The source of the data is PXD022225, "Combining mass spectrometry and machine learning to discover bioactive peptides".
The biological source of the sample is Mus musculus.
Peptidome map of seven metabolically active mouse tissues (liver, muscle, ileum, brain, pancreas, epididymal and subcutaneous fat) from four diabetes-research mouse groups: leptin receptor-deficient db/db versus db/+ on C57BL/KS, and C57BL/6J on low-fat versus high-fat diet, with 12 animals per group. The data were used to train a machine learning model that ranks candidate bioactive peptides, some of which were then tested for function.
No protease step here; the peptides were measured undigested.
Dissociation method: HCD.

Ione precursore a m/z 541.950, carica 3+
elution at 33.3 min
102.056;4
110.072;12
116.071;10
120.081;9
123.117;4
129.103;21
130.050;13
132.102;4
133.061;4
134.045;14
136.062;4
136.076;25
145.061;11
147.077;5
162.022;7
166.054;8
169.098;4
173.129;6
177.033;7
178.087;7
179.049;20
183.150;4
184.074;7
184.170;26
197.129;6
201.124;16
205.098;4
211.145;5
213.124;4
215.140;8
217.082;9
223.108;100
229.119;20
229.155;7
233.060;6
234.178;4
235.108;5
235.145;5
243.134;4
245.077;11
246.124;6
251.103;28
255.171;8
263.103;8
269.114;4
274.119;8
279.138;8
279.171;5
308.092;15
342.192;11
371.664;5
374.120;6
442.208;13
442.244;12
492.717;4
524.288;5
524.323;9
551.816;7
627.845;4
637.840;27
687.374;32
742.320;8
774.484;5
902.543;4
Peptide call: SYVGDEAQSKRGILT (90%)
Calculated mass: 1622.8264 Da
Bond coverage: 5 of 14
Interpreted peaks: 102.056 = y1-H2O+, 136.076 = Y immonium, 215.140 = y2-H2O+, 223.108 = a2+, 251.103 = b2+, 551.816 = y10++, 637.840 = y12++, 687.374 = y13++, 774.484 = y7+, 902.543 = y8+